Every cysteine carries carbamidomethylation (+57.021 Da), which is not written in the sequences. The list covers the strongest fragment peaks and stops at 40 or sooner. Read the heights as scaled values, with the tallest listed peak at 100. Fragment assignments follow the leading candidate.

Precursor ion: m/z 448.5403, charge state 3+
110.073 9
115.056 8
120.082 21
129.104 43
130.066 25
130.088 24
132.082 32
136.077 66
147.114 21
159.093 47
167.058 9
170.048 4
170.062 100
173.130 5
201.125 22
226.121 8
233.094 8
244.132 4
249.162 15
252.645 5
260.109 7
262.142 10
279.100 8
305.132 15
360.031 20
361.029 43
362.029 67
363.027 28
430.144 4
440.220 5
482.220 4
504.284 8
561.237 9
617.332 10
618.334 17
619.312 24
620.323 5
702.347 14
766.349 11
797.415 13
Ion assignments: {"y1": 147.114, "y2": 262.142, "y4": 504.284, "y4^2": 252.645, "y5": 619.312, "y6": 766.349, "y7^2": 440.220, "y1-18": 129.104, "y1-17": 130.088, "y2-18": 244.132, "y6-64": 702.347, "immonium Y": 136.077, "immonium W": 159.093}
Leading candidate: WYDLM(+15.99)DNKDK (0.99)
Formula: C59H86N14O20S | Theoretical neutral mass: 1342.5864 Da | Precursor mass error: +9.5 ppm | Matched intensity: 35% | Backbone bonds with an ion: 6 of 9 | Source protein: Extended synaptotagmin-1 (ESYT1, Q9BSJ8) | Location: 1092-1101 | Measured neutral mass: 1342.599 Da

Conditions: Species of origin: Homo sapiens. Conditions of this sample: material: cell line. Proteolytic enzyme: trypsin. Fragmentation = HCD.